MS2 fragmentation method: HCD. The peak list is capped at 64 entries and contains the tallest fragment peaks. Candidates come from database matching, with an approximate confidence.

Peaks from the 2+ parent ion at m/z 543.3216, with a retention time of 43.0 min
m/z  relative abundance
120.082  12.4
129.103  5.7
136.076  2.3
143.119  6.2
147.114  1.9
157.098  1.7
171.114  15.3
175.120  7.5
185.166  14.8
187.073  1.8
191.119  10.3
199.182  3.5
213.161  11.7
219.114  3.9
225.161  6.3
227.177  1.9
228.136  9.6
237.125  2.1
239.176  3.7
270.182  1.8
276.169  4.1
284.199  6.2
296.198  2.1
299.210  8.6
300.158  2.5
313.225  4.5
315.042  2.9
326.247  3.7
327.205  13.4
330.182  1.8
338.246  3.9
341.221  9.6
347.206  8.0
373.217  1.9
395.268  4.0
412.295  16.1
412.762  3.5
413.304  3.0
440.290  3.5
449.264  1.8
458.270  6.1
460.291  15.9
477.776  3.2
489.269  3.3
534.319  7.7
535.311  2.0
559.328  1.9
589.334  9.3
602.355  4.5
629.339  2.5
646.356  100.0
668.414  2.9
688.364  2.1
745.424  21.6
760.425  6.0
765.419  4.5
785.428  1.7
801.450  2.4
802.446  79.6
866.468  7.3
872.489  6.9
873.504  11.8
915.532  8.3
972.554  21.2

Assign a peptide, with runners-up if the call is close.
LGLGVGELATR
Conf.: confident
Close rivals: none in contention

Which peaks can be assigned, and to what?
129.103 internal GV-CO; 143.119 a2; 157.098 internal GV; 171.114 b2; 175.120 y1; 187.073 internal GE; 228.136 internal GLG; 270.182 internal LGV; 276.169 y2; 284.199 b3; 300.158 internal GEL; 313.225 a4; 327.205 internal GLGV; 330.182 y3-NH3; 341.221 b4; 347.206 y3; 373.217 y7^2; 412.295 a5; 440.290 b5; 449.264 y9-H2O^2; 458.270 y9^2; 460.291 y4; 477.776 y10-H2O^2; 534.319 prec-H2O^2; 589.334 y5; 646.356 y6; 745.424 y7; 785.428 y8-NH3; 802.446 y8; 915.532 y9; 972.554 y10

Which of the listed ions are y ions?
y1, y2, y3, y4, y5, y6, y7, y8, y9 and y10.

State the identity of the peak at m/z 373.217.
m/z 373.217: y7^2, the last 7 residues (VGELATR), charge 2+.